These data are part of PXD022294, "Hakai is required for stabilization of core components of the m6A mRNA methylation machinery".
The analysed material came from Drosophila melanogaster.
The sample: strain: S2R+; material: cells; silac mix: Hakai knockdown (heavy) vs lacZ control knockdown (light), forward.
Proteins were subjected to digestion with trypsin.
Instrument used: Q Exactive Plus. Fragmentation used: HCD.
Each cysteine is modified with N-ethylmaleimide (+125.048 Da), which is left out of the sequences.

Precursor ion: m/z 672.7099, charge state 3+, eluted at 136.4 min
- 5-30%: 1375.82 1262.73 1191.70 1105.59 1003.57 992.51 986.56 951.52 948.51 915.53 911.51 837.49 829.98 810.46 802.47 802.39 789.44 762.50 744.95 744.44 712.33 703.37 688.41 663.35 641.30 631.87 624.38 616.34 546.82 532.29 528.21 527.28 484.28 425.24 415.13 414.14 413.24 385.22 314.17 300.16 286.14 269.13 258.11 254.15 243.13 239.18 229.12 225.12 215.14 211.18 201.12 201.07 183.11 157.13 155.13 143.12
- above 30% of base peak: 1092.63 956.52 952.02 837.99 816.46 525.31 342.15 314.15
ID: ICADIIAVK[Label:13C(6)15N(2)]PDLVFTEK[Label:13C(6)15N(2)] 0.99
Modified residues: a heavy SILAC label on K9 and a heavy SILAC label on K17
Chemical formula: C80[13C]12H150N16[15N]4O27S
Calculated mass: 2015.0984 Da
Precursor error: +4.7 ppm
Intensity explained: 59%
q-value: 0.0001
Source protein: T-complex protein 1 subunit gamma (CCT3, P48605)
Protein positions: 280-296
Species: Drosophila melanogaster
Measured neutral mass: 2015.108 Da
Interpreted peaks:
* 155.13 = y1
* 385.22 = y3
* 532.29 = y4
* 744.44 = y6
* 956.52 = y8
* 1092.63 = y9
* 546.82 = y9(2+)
* 1191.70 = y10
* 1262.73 = y11
* 631.87 = y11(2+)
* 1375.82 = y12
* 688.41 = y12(2+)
* 744.95 = y13(2+)
* 802.47 = y14(2+)
* 837.99 = y15(2+)
* 952.02 = y16(2+)
* 342.15 = b2
* 528.21 = b4
* 641.30 = b5
* 816.46 = b14(2+)
* 314.15 = a2
* 201.12 = internal-DI-CO
* 229.12 = internal-DI
* 300.16 = internal-ADI
* 413.24 = internal-ADII
* 415.13 = internal-CAD
* 425.24 = internal-PDLV